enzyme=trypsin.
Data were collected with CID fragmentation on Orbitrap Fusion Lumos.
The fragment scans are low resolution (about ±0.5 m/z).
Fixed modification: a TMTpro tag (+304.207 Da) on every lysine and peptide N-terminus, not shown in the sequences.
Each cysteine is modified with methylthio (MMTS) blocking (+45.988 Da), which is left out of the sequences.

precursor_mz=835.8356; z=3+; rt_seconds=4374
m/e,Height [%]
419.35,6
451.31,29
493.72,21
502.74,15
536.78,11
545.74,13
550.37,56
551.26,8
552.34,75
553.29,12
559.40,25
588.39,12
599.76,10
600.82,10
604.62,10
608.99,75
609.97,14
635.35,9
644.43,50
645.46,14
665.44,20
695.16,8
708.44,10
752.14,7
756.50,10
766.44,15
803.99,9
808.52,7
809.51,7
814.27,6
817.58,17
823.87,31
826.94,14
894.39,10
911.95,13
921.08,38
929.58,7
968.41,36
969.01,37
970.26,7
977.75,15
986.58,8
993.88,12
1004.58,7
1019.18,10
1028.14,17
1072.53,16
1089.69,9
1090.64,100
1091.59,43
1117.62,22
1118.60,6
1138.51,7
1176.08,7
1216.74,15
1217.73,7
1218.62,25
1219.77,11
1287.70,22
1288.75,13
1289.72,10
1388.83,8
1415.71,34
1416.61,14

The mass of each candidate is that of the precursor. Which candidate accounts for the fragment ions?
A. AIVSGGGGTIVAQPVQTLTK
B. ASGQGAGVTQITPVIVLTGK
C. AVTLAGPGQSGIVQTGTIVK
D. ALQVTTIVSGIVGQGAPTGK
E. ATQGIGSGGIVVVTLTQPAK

A fits best. Match counts for b and y ions: 20 for A, 4 for B, 3 for C, 9 for D and 1 for E.

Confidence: 99%
Explained peaks: 451.31 y1+; 552.34 y2+; 665.44 y3+; 766.44 y4+; 894.39 y5+; 1090.64 y7+; 1218.62 y8+; 1289.72 y9+; 1388.83 y10+; 695.16 y10++; 588.39 b3+; 1004.58 b9+; 1117.62 b10+; 559.40 b10++; 1216.74 b11+; 608.99 b11++; 1287.70 b12+; 644.43 b12++; 1415.71 b13+; 708.44 b13++; 921.08 b17++; 977.75 b18++; 1028.14 b19++; 986.58 b9-H2O+; 550.37 b10-H2O++; 635.35 b12-H2O++; 911.95 b17-H2O++; 968.41 b18-H2O++; 1019.18 b19-H2O++; 553.29 y2+ isotope; 1091.59 y7+ isotope; 1118.60 b10+ isotope; 1217.73 b11+ isotope; 1219.77 y8+ isotope; 1288.75 b12+ isotope; 1416.61 b13+ isotope